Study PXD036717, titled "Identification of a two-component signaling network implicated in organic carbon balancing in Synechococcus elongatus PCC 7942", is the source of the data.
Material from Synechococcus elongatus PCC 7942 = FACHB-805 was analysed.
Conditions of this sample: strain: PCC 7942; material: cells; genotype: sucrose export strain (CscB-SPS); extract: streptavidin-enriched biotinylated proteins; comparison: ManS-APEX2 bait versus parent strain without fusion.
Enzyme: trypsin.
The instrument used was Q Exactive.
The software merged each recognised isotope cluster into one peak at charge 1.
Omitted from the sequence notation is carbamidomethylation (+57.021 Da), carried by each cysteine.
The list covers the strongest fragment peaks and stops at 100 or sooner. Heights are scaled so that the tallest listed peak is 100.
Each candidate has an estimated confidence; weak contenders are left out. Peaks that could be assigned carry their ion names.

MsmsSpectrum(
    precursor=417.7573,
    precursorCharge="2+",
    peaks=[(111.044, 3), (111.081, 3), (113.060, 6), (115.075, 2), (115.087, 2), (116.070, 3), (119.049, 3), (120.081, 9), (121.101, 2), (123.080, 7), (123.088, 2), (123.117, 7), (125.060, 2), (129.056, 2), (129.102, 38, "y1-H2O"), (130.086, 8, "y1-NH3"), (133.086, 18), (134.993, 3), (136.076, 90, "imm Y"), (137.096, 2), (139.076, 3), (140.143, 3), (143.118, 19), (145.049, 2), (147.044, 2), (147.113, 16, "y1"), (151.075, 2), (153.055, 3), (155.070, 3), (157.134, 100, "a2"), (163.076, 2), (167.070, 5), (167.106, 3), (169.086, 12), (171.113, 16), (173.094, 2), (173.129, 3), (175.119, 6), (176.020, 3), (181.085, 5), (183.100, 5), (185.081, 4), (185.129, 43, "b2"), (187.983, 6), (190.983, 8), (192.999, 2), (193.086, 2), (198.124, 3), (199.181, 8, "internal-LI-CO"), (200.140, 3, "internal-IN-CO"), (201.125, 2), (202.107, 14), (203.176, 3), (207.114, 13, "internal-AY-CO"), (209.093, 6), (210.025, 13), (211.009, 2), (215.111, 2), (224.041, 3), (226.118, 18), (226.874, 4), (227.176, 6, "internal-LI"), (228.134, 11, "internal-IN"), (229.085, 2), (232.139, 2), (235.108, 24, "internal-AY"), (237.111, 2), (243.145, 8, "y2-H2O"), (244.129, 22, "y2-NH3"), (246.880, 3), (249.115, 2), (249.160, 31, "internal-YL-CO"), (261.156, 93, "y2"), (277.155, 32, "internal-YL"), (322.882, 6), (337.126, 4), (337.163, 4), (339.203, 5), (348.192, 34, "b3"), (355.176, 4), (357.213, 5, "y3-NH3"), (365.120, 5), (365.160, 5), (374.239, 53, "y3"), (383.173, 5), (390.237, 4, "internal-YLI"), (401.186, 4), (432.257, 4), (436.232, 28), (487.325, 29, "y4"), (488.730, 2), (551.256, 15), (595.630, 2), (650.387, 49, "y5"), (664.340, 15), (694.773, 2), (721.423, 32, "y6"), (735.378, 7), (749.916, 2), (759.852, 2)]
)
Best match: LAYLINK
Conf.: 99%
Elemental formula: C40H67N9O10; Monoisotopic mass: 833.5011 Da; Error: -1.2 ppm; Intensity explained: 65%; Backbone bonds with an ion: 6 of 6; Precursor neutral mass: 833.500 Da